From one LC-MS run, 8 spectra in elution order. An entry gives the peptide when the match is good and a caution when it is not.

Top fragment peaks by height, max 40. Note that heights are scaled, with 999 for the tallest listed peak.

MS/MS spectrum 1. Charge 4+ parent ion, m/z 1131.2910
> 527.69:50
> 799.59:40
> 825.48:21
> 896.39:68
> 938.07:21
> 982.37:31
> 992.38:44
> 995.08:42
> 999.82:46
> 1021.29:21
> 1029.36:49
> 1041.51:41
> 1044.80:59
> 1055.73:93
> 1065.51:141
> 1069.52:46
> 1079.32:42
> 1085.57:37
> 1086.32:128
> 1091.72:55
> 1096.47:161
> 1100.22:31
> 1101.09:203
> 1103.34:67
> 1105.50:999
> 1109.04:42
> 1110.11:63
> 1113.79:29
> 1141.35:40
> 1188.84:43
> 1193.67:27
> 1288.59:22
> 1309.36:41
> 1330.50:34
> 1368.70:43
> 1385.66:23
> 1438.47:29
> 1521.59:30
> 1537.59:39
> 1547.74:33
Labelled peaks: no assignments
Candidate: no peptide assigned

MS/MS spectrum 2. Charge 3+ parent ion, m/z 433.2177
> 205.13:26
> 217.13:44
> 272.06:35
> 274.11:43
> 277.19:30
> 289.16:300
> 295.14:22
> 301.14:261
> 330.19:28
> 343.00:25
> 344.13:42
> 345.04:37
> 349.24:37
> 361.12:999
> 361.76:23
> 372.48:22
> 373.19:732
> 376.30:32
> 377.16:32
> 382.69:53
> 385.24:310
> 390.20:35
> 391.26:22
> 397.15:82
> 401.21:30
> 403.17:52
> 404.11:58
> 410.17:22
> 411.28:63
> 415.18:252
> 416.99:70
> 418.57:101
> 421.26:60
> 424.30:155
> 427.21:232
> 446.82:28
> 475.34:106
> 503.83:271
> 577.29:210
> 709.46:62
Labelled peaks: no assignments
Candidate: not identified

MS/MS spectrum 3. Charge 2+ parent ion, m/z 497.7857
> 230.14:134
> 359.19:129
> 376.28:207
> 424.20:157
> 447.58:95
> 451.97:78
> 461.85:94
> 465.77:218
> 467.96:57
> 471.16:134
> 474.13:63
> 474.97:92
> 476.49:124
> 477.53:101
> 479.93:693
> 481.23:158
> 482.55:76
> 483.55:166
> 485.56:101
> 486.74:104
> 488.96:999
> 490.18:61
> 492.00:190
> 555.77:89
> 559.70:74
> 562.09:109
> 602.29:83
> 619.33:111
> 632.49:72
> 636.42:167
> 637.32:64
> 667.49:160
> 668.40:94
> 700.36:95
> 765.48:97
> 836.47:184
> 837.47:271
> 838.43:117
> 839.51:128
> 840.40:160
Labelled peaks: no assignments
Candidate: unassigned

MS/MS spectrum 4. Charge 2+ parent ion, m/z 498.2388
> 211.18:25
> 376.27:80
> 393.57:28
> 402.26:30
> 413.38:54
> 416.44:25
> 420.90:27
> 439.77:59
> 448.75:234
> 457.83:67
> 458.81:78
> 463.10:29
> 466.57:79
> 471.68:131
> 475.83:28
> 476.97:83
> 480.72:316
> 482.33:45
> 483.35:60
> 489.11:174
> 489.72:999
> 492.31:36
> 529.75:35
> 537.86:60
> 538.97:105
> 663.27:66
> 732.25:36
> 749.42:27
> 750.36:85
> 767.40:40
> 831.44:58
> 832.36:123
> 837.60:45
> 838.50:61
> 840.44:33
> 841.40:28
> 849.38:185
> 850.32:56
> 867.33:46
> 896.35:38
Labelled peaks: no assignments
Candidate: unknown

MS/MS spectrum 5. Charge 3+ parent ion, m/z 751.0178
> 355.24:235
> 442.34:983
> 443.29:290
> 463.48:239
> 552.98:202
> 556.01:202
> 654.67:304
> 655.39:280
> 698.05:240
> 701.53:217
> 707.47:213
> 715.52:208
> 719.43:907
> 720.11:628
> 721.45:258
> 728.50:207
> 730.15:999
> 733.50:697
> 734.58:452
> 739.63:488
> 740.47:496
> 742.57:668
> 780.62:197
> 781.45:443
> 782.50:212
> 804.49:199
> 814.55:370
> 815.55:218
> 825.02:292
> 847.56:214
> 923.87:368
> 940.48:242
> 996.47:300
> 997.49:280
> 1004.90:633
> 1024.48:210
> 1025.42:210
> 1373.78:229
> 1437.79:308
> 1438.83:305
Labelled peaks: no assignments
Candidate: no confident match

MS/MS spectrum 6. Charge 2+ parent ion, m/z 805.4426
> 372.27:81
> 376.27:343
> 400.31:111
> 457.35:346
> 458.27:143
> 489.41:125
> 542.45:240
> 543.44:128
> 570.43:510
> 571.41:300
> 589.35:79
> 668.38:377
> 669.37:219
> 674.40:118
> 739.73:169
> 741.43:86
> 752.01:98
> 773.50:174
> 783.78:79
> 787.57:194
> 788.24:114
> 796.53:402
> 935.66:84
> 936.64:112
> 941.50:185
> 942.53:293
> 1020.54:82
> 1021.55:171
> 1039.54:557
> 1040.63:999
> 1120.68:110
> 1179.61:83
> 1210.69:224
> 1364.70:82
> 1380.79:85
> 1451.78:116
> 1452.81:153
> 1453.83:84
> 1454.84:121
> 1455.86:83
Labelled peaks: no assignments
Candidate: no reliable match

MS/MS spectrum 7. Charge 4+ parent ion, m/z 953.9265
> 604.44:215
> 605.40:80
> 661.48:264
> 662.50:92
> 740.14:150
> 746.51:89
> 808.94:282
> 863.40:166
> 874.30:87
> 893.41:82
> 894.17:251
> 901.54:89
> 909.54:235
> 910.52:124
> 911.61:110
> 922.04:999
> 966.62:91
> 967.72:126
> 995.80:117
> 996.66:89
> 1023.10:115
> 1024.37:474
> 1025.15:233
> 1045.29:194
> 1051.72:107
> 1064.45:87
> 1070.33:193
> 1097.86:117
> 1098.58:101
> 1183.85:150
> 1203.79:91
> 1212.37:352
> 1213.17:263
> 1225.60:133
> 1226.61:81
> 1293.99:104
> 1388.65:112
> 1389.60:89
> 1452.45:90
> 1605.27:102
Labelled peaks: no assignments
Candidate: unknown

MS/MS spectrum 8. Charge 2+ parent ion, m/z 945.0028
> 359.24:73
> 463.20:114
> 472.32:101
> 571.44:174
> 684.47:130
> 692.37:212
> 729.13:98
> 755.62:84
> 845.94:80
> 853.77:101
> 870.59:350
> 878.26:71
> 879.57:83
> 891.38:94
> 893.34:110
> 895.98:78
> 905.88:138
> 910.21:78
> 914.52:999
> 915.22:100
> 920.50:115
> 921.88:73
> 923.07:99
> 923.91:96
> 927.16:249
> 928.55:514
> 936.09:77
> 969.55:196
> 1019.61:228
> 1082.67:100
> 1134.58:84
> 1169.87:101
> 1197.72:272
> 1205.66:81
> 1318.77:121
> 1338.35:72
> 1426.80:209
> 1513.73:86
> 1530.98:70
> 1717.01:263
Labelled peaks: no assignments
Candidate: no peptide assigned

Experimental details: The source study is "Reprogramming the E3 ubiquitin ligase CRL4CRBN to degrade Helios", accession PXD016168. The biological source of the sample is Homo sapiens. Conditions of this sample: run type: fraction series; strain: Jurkat; material: cells; health: T-cell acute lymphoblastic leukemia cell line; time: 4 hours; tmt channels: vehicle (DMSO) x3, ALV1 1 µM, ALV2 1 µM; fraction: 10. Protease used: trypsin. Acquisition: CID on Orbitrap Fusion Lumos. Expect fragment mass errors of up to 0.5 m/z.